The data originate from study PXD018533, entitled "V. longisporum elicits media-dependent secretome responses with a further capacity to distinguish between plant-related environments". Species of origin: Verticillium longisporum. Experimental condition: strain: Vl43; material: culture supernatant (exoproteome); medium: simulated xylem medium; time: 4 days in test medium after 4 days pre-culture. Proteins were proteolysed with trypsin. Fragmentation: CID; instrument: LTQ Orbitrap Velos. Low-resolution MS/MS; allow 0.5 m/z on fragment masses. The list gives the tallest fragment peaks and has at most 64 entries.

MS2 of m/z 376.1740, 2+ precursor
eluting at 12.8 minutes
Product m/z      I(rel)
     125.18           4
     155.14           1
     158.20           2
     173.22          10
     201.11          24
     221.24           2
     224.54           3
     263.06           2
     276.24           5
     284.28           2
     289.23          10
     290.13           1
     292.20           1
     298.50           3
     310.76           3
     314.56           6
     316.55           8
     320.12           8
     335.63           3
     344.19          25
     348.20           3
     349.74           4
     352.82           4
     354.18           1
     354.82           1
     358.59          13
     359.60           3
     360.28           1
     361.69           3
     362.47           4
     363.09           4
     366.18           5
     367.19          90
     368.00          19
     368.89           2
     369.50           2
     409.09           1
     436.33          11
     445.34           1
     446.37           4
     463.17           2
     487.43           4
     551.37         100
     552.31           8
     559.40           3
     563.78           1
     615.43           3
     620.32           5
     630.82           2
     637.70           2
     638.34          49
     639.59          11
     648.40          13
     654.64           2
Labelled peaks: a2 = 173.22; b2 = 201.11; y5++ = 276.24; y3 = 289.23; precursor-H2O++ = 367.19; y4 = 436.33; b4 = 463.17; y5 = 551.37; y5 isotope = 552.31; b6-H2O = 559.40; y6-H2O = 620.32; y6 = 638.34
Best match: LSDM[Oxidation]GGR
Est. probability: 0.95
Other candidates: none
Modified residues: oxidation on M4
Calculated mass: 750.3330 Da
Explained intensity: 63%
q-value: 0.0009
Measured neutral mass: 750.333 Da